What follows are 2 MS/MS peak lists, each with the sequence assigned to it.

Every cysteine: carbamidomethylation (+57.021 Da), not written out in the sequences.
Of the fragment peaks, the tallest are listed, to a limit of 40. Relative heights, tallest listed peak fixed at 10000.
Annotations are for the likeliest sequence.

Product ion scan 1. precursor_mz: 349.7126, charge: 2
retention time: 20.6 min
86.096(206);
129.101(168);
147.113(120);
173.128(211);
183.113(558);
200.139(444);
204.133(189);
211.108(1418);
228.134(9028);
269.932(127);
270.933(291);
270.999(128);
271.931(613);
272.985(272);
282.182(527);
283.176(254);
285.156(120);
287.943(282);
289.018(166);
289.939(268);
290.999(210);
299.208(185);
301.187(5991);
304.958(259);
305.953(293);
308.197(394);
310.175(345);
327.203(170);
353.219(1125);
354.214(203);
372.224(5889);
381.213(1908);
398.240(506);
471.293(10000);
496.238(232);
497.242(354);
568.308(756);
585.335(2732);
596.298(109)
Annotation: 86.096 (L/I immonium), 129.101 (y1-H2O+), 147.113 (y1+), 200.139 (a2+), 204.133 (y2+), 211.108 (b2-NH3+), 228.134 (b2+), 283.176 (y3-H2O+), 285.156 (internal-NVA), 299.208 (a3+), 301.187 (y3+), 310.175 (b3-NH3+), 327.203 (b3+), 354.214 (y4-H2O+), 372.224 (y4+), 381.213 (b4-NH3+), 398.240 (b4+), 471.293 (y5+), 568.308 (y6-NH3+), 585.335 (y6+)
Shortlist:
1) INVAPGK (99%)
Precursor neutral mass: 697.411 Da

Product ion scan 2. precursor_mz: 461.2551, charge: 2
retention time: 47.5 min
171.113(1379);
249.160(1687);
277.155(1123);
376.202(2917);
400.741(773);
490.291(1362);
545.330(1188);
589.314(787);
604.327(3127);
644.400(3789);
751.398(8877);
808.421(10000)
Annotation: 171.113 (b2+), 376.202 (y6++), 490.291 (y4+), 604.327 (y5+), 751.398 (y6+), 808.421 (y7+)
Shortlist:
1) IGFNLTEK (99%)
Precursor neutral mass: 920.496 Da

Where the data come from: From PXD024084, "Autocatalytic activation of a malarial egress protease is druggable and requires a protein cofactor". Organism(s): Plasmodium falciparum 3D7. The study examines how the malaria parasite egress protease SERA6 is activated at egress. Internally HA-tagged SERA6 (SERA6-mTAP) was immunoprecipitated from schizonts sampled over the course of egress. Coomassie-stained gel bands were analysed by peptide mapping to define the processed SERA6 species and co-purifying proteins. Schizont lysates were immunoprecipitated with anti-HA magnetic beads, separated by SDS-PAGE, and Coomassie bands were excised and digested in-gel with trypsin. Nano-LC on a C18 EasySpray column, DDA on an Orbitrap Fusion Lumos. Sample conditions: material: schizonts (in human erythrocytes); extract: anti-HA immunoprecipitate, SDS-PAGE gel band; fraction: gel band F. The protease here was trypsin. Run on Orbitrap Fusion Lumos, fragmented with CID.